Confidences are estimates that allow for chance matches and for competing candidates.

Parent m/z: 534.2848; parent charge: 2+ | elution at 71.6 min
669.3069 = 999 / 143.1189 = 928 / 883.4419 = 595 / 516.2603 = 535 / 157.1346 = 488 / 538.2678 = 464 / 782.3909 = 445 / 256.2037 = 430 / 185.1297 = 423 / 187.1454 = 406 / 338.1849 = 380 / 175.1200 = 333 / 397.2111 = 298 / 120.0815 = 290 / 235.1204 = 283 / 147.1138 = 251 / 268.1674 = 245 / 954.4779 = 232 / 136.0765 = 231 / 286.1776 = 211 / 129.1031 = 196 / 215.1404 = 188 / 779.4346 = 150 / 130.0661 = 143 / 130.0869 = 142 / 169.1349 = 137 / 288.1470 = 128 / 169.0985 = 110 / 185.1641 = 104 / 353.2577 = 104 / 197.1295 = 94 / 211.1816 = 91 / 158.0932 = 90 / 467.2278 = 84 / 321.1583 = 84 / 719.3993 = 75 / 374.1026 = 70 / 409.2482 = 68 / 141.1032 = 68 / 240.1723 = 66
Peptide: LATLMAEYR
Assignment confidence: confident
Mods: none
Formula: C47H78N12O14S
Calculated monoisotopic mass: 1066.5481 Da
Backbone bonds with an ion: 8 of 8
Organism: Bombyx mori
Measured neutral mass: 1066.555 Da
Fragment assignments:
175.1200 → y1+ +R
338.1849 → y2+ +Y
467.2278 → y3+ +E
538.2678 → y4+ +A
669.3069 → y5+ +M
782.3909 → y6+ +L
883.4419 → y7+ +T
954.4779 → y8+ +A
185.1297 → b2+ +LA
286.1776 → b3+ +T
158.0932 → y1-NH3+
321.1583 → y2-NH3+
268.1674 → b3-H2O+
157.1346 → a2+
187.1454 → internal TL-CO
197.1295 → internal TL-H2O
215.1404 → internal TL
136.0765 → imm. Y

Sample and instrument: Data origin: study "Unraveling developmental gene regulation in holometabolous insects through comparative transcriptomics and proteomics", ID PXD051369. Source species: Bombyx mori. The protease used was trypsin. These are HCD spectra acquired on Orbitrap Exploris 480.